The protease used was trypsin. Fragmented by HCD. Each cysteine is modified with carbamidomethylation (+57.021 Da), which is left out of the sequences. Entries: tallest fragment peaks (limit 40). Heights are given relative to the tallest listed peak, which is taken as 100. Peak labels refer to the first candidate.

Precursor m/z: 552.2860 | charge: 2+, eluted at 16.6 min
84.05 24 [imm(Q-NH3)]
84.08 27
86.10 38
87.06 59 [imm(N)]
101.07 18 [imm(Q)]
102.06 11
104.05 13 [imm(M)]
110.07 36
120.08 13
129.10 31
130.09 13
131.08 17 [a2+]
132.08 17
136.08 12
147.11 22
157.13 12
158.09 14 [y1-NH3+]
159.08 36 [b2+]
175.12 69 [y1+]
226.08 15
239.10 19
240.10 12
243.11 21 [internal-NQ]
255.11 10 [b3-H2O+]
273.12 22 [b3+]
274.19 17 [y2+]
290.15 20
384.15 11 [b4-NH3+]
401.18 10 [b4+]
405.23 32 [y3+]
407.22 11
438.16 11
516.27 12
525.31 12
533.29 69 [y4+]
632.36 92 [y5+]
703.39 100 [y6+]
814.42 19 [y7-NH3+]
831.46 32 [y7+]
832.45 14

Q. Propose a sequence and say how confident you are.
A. TGNQAVQMVR (confidence 99%)

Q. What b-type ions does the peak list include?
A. b2, b3 and b4.

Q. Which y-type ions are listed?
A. y1, y2, y3, y4, y5, y6 and y7.

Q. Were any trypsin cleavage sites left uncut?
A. No.